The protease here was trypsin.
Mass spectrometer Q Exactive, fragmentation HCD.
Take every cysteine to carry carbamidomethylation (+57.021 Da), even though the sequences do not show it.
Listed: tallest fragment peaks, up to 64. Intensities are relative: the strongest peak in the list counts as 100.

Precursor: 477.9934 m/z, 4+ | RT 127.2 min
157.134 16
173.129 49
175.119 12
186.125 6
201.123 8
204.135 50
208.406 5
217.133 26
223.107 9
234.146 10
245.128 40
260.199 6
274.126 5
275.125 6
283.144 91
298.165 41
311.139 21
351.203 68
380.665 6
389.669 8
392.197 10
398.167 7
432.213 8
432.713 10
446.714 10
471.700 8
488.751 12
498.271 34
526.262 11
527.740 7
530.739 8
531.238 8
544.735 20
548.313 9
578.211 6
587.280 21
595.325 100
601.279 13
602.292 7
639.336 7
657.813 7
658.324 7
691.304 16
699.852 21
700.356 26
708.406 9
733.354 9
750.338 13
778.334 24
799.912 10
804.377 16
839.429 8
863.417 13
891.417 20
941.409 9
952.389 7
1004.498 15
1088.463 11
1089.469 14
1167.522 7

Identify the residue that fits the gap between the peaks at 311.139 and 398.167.
The match is serine (S): gap 87.028, residue mass 87.032.

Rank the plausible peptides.
FYSLCE[Methyl]HHLLPFFGK [highly likely]

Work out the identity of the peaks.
{"173.129": "internal SL-CO", "186.125": "y2-H2O", "201.123": "internal SL", "204.135": "y2", "217.133": "internal PF-CO", "245.128": "internal PF", "275.125": "internal HH", "283.144": "a2", "298.165": "y5^2", "311.139": "b2", "351.203": "y3", "392.197": "internal PFF", "398.167": "b3", "498.271": "y4", "544.735": "b8^2", "548.313": "y9^2", "578.211": "internal CE[Methyl]HH", "595.325": "y5", "601.279": "b9^2", "657.813": "b10^2", "699.852": "y11^2", "700.356": "y11^2 isotope", "708.406": "y6", "799.912": "y13^2", "1088.463": "b8", "1089.469": "b8 isotope"}

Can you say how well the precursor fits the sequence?
Against the calculated m/z of 477.9921, the error is +2.7 ppm.